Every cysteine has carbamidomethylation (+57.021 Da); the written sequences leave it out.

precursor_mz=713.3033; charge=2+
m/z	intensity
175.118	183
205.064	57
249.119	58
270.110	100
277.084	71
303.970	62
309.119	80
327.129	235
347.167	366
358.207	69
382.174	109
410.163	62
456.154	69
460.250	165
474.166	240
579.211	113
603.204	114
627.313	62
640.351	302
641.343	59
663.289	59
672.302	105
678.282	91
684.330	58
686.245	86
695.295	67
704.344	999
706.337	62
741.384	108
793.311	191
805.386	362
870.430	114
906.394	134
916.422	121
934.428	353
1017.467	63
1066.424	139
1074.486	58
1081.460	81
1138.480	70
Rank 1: EGTGM[Oxidation]ETPM[Oxidation]IGDR 99%
PTMs: oxidation on M5 and oxidation on M9
Mass error: +0.6 ppm
Matched intensity: 65%
From protein: peptidylprolyl isomerase (FKBP4, F1MU79)
Protein positions: 40-52
Protein's organism: Bos taurus
Residues the ladder does not order: E1-T3, P8-M9, G11-D12
Annotated peaks: 175.118: y1; 347.167: y3; 460.250: y4; 704.344: y6; 805.386: y7; 934.428: y8; 1081.460: y9; 1138.480: y10; 741.384: y7-64; 870.430: y8-64; 916.422: y8-18; 1017.467: y9-64; 1074.486: y10-64; 270.110: b3-18; 327.129: b4-18; 474.166: b5-18; 603.204: b6-18; 205.064: int. GM[Oxidation]; 277.084: int. M[Oxidation]E

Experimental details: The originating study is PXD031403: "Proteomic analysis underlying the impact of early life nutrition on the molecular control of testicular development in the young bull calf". Sampled organism(s): Bos taurus. Conditions of this sample: material: testes parenchyma. Proteins were cut into peptides with trypsin. Spectra were recorded on Q Exactive using HCD fragmentation.